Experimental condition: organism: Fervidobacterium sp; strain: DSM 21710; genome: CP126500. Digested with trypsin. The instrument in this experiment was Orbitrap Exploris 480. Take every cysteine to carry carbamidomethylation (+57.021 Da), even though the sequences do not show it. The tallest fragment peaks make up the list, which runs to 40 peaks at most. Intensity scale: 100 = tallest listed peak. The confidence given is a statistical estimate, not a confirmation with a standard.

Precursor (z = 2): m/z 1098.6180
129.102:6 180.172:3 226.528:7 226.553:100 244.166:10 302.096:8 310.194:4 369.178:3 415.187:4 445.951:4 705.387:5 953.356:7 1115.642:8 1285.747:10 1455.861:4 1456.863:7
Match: EGDLVNLGIGLPTLVANYIPK (confidence 0.90)
Intensity explained: 32%; Neutral mass: 2195.221 Da
Annotation:
244.17 y2
705.39 y6
1115.64 y10
1285.75 y12
1455.86 y14
302.10 b3
415.19 b4
129.10 y1-H2O
1456.86 y14 13C